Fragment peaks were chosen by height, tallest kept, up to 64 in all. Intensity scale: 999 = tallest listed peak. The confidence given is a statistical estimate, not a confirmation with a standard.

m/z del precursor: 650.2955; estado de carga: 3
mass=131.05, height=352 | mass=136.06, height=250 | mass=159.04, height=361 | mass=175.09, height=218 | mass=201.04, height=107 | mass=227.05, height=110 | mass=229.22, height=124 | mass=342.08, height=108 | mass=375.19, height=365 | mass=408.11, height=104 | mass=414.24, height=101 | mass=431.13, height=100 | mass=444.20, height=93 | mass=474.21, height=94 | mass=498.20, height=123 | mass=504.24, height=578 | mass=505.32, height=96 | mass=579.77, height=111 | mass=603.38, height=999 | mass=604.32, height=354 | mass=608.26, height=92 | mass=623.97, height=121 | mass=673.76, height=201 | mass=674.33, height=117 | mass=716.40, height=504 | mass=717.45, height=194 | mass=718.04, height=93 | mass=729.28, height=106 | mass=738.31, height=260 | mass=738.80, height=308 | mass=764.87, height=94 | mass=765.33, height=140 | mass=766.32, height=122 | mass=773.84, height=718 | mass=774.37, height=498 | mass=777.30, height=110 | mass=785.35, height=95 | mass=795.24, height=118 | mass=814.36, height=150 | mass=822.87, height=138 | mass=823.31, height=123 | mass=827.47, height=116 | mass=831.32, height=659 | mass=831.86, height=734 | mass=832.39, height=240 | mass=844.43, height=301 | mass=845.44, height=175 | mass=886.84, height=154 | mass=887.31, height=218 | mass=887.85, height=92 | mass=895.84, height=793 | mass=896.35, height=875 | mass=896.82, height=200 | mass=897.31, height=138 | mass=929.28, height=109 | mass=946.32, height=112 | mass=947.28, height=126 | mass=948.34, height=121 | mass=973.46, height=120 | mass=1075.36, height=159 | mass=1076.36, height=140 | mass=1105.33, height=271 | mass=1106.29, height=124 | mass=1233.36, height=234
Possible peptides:
- SAEDAESTYEQIVESIR and a sodium ion in place of a proton (+21.982 Da), position not fixed by the fragments [0.90]
Protein match: UPF0367 protein Tery_1229 (Tery_1229, Q116J4)
Peak labels: 175.09 = y_1 | 375.19 = y_3 | 504.24 = y_4 | 603.38 = y_5 | 716.40 = y_6 | 844.43 = y_7 | 498.20 = y_8++ | 579.77 = y_9++ | 738.80 = y_12++ | 773.84 = y_13++ | 896.35 = y_15++ | 159.04 = b_2 | 474.21 = b_5 | 1105.33 = b_10 | 1233.36 = b_11 | 827.47 = y_7-NH3 | 764.87 = y_13-H2O++ | 608.26 = b_11-H2O++ | 131.05 = a_2 | 673.76 = y_11++ or b_12++ | 831.32 = y_14++ or b_15++ | 136.06 = imm. Y | 505.32 = y_4 isotope | 604.32 = y_5 isotope | 717.45 = y_6 isotope | 845.44 = y_7 isotope | 1106.29 = b_10 isotope

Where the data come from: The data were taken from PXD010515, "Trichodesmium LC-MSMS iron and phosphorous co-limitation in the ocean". Derived from Trichodesmium erythraeum IMS101. Digestion was done with trypsin. Instrument | Orbitrap Fusion. Fragment masses are of low resolution, good to about 0.5 m/z.